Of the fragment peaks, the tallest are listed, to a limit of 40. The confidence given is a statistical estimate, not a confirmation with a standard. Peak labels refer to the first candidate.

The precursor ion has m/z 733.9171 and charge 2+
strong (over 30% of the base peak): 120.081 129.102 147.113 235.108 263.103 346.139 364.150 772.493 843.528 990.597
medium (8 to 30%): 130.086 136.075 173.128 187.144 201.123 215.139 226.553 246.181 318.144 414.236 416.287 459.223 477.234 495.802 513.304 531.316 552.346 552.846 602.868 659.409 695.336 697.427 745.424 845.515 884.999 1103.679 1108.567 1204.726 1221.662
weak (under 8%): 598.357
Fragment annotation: [(120.08, "immonium F"), (129.10, "y1-18"), (130.09, "y1-17"), (147.11, "y1"), (187.14, "internal TL-28"), (215.14, "internal TL"), (235.11, "a2"), (246.18, "y2"), (263.10, "b2"), (346.14, "b3-18"), (364.15, "b3"), (414.24, "internal LKDG"), (416.29, "y4"), (459.22, "b4-18"), (477.23, "b4"), (495.80, "y9^2"), (513.30, "y5-18"), (531.32, "y5"), (552.35, "y10^2"), (552.85, "y10^2 isotope"), (602.87, "y11^2"), (659.41, "y6"), (695.34, "b6"), (772.49, "y7"), (843.53, "y8"), (990.60, "y9"), (1103.68, "y10"), (1108.57, "b10"), (1204.73, "y11")]
Ranked matches:
  DFTLFALKDGIVK: 99%
Chemical formula: C70H111N15O19; Explained intensity: 88%; Protein match: Large ribosomal subunit protein bL27 (Ferpe_0093, H9U9R2); Location: 62-74; Species: Fervidobacterium pennivorans; Precursor neutral mass: 1465.820 Da; Residues whose order the peaks leave open: D1-F2

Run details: This one is from Fervidobacterium pennivorans DSM 9078. The digestion used trypsin. The spectra were recorded on Orbitrap Exploris 480.